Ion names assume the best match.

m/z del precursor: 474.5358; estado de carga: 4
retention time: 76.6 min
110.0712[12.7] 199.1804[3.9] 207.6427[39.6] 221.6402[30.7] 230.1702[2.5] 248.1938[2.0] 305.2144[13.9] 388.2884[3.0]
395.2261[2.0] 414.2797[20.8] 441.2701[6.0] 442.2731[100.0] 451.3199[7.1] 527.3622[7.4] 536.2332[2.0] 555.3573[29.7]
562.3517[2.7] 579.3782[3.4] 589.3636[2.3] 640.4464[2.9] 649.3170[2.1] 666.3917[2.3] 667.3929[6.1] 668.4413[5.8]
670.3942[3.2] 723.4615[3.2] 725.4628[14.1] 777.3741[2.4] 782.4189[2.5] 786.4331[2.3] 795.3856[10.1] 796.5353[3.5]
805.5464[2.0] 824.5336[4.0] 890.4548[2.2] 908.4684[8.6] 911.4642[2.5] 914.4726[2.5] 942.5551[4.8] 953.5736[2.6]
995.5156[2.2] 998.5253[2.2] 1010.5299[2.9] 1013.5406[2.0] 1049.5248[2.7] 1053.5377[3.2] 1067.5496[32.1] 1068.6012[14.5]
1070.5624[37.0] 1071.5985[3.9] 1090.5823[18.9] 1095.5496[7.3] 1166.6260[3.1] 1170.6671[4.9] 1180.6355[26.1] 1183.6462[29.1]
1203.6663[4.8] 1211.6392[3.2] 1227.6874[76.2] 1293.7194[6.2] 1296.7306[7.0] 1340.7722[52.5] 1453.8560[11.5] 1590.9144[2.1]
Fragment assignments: 451.3199 (y1 +K[+304.2071]), 579.3782 (y2 +Q), 805.5464 (y4 +LL), 942.5551 (y5 +D[+21.9819]), 1071.5985 (y6 +E), 1170.6671 (y7 +V), 1227.6874 (y8 +G), 1340.7722 (y9 +L), 1453.8560 (y10 +L), 442.2731 (b1 +[+304.2071]-H), 221.6402 (b1++), 555.3573 (b2 +L), 668.4413 (b3 +L), 725.4628 (b4 +G), 824.5336 (b5 +V), 953.5736 (b6 +E), 1090.5823 (b7 +D[+21.9819]), 1203.6663 (b8 +L), 562.3517 (y2-NH3), 414.2797 (a1), 527.3622 (a2), 640.4464 (a3), 796.5353 (a5), 110.0712 (imm(H)), 305.2144 (tag ion)
Leading candidate: [+304.2071]-HLLGVEDLLQK[+304.2071] with a sodium ion in place of a proton (+21.982 Da); the site is not settled, 0.90
Source protein: Spectrin beta chain (Sptbn1, A6JQC5); Protein positions: 559-569; Neutral mass: 1894.114 Da

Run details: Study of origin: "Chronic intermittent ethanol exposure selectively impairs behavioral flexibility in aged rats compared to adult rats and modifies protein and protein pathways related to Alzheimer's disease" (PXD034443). Sample species: Rattus norvegicus. Recorded for this sample: material: hippocampus; time: aged (70 weeks old at start); tmt mix: ethanol gavage and water gavage rats; fraction: 12. The peptides result from digestion with trypsin. Acquisition instrument: Q Exactive HF.